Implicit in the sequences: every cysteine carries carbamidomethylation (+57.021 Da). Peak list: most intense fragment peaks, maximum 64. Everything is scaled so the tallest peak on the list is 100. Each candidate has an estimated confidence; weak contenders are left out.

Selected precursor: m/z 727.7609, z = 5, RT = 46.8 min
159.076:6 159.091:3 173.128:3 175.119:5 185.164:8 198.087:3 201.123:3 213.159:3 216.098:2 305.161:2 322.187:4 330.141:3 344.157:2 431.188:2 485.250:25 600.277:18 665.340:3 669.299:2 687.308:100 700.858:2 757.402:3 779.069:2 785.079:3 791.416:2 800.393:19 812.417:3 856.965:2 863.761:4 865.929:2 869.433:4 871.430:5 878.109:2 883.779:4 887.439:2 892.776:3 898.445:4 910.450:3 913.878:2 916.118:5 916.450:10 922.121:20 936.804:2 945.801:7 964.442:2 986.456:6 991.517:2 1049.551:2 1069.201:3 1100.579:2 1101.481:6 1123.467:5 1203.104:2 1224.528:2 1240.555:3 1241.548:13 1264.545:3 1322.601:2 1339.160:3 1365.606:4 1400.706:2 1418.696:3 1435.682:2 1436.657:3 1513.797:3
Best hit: ASGNTTVETRQALALKAFTHTATYDDAISDYFR
ID confidence: 0.99
Other candidates: n/a
Mass error: -0.5 ppm; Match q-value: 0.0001; Protein match: Bifunctional purine biosynthesis protein ATIC (BEST:GH11240, Q9VC18); Location: 160-192; Taxon: Drosophila melanogaster; Observed mass: 3633.768 Da; Residues the ladder does not order: A1-S2, T6-L13, K16-A17, F18-H20, T21-A22
Marked peaks: 159.076 b(2), 173.128 internal TV-CO, 175.119 y(1), 198.087 b(3)-H2O, 201.123 internal TV, 216.098 b(3), 305.161 y(2)-NH3, 322.187 y(2), 330.141 b(4), 344.157 y(5)(2+), 431.188 b(5), 485.250 y(3), 600.277 y(4), 665.340 b(13)(2+), 669.299 y(5)-H2O, 687.308 y(5), 700.858 b(14)(2+), 757.402 b(15)(2+), 800.393 y(6), 856.965 b(17)(2+), 871.430 y(7), 883.779 b(25)(3+), 922.121 b(26)(3+), 945.801 b(27)(3+), 986.456 y(8), 1049.551 b(20)(2+), 1101.481 y(9), 1264.545 y(10), 1365.606 y(11), 1400.706 b(14), 1513.797 b(15)

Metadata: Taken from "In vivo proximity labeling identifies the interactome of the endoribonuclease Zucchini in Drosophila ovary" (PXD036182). The specimen is from Drosophila melanogaster. Recorded for this sample: material: ovary; genotype: transgenic Zucchini-TurboID; treatment: bait: Zucchini-TurboID; extract: streptavidin-enriched biotinylated peptides. The protease here was trypsin. MS/MS on Orbitrap Eclipse, fragmentation by HCD.